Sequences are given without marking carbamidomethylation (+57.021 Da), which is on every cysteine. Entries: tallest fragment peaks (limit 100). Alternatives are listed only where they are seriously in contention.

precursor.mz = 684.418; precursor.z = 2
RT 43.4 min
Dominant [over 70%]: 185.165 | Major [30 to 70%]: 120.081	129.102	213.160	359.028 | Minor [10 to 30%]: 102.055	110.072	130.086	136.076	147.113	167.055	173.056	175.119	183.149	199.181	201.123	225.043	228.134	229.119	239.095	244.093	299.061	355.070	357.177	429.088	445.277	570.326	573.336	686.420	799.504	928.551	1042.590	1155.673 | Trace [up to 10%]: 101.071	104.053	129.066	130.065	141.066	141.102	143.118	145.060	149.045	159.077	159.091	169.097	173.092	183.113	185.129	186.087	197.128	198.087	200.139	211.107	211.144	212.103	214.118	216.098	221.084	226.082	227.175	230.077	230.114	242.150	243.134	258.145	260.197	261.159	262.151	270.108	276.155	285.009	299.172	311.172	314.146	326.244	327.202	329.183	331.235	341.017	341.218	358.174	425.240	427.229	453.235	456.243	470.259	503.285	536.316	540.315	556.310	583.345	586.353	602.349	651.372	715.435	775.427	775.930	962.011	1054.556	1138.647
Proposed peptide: VILNELLQNAIK
Confidence in the match: 0.99
Mods: none; Molecular formula: C62H110N16O18; Calculated monoisotopic mass: 1366.8184 Da; Intensity explained: 41%; Protein: ATP-binding region ATPase domain protein (Cthe_2901, A3DJH0); Residues: 45-56
Labelled peaks: 101.071 immonium Q, 102.055 immonium E, 129.102 y1-H2O, 130.086 y1-NH3, 147.113 y1, 185.165 a2, 213.160 b2, 260.197 y2, 299.172 int NAI, 314.146 int QNA, 326.244 b3, 331.235 y3, 341.218 int ILN, 357.177 int LNE, 427.229 int LQNA, 445.277 y4, 470.259 int ILNE, 556.310 y5-NH3, 573.336 y5, 686.420 y6, 799.504 y7, 928.551 y8, 1042.590 y9, 1138.647 y10-NH3, 1155.673 y10

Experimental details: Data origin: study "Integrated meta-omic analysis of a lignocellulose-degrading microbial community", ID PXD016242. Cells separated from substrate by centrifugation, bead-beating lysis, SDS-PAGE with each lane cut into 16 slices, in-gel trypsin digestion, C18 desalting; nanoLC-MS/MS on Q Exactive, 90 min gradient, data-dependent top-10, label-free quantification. Recorded for this sample: organism: SEM1b microbial consortium (Ruminiclostridium thermocellum, Coprothermobacter proteolyticus, Methanothermobacter thermautotrophicus and others); material: cells from culture; medium: spruce cellulose medium; time: 13 h. The proteins had been digested by trypsin. Peptides were fragmented with HCD and the spectra were recorded on Q Exactive.